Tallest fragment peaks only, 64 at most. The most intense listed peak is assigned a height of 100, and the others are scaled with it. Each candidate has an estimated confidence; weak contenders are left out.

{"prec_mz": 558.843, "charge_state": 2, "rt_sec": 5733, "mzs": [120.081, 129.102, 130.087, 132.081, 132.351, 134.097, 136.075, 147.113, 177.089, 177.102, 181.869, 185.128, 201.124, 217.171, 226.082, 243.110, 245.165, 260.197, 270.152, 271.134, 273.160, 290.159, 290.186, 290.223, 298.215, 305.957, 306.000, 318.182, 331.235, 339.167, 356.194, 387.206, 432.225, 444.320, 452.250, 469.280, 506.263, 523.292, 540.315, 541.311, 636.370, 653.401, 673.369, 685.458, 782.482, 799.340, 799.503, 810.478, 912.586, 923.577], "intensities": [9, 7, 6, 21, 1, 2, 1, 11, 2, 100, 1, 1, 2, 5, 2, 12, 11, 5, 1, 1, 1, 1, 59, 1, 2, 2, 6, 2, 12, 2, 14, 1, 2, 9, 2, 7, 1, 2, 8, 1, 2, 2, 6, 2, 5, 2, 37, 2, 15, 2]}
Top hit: (+57.02)-FLNQLLALK (prob. 85%)
Mods: carbamidomethylation on the N-terminus
Elemental formula: C53H89N13O13
Source protein: Peroxiredoxin (cotE, Q18BV5)
Position in protein: 422-430
Protein's organism: Clostridioides difficile
Annotated peaks:
m/z 147.113: y1
m/z 260.197: y2
m/z 331.235: y3
m/z 444.320: y4
m/z 685.458: y6
m/z 799.503: y7
m/z 912.586: y8
m/z 318.182: b2
m/z 432.225: b3
m/z 673.369: b5
m/z 129.102: y1-H2O
m/z 130.087: y1-NH3
m/z 782.482: y7-NH3
m/z 177.102: a1
m/z 290.186: a2
m/z 185.128: int(LA)
m/z 243.110: int(NQ)
m/z 298.215: int(LLA)
m/z 356.194: int(LNQ)
m/z 469.280: int(LNQL)
m/z 120.081: F immonium

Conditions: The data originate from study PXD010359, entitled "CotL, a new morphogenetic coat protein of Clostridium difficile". Organism: Clostridioides difficile 630. Sample conditions: strain: 630; material: spores; extract: total spore proteins, urea 8 M. Protein digestion was performed with trypsin. Note that the data were acquired on Q Exactive HF with HCD fragmentation.